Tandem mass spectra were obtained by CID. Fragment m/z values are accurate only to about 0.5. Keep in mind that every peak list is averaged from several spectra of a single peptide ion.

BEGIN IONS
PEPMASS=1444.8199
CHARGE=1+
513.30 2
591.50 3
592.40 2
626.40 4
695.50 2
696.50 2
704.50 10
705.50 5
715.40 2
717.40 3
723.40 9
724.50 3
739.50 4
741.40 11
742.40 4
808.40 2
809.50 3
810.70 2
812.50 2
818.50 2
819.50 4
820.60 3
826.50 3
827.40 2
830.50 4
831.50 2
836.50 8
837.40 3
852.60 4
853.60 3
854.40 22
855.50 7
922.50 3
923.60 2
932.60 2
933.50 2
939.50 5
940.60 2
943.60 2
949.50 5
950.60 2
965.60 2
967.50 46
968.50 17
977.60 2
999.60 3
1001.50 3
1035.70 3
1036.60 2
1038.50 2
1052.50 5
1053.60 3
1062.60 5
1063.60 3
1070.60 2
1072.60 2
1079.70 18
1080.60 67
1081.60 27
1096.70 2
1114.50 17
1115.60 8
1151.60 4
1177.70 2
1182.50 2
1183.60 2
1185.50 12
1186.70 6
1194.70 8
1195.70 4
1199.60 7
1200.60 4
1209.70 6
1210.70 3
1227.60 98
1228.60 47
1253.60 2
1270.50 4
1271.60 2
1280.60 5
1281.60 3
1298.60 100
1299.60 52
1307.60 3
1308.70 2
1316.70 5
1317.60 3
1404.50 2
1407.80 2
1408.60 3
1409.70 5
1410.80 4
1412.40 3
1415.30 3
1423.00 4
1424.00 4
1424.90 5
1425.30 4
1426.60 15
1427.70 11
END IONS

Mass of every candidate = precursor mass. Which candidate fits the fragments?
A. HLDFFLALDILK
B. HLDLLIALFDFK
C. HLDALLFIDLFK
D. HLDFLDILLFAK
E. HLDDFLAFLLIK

It's D: HLDFLDILLFAK. Matched b and y ions: 8 for A, 9 for B, 8 for C, 15 for D and 9 for E.

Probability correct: 99%
Ions assigned: {"b11": 1298.60, "b10": 1227.60, "b9": 1080.60, "b11 iso1": 1299.60, "b10 iso1": 1228.60, "b8": 967.50, "b9 iso1": 1081.60, "b7": 854.40, "y9": 1079.70, "b8 iso1": 968.50, "b6": 741.40, "y6": 704.50, "b6-H2O": 723.40, "y10": 1194.70, "b7 iso1": 855.50, "y6 iso1": 705.50, "y10 iso1": 1195.70, "b6 iso1": 742.40, "b6-H2O iso1": 724.50}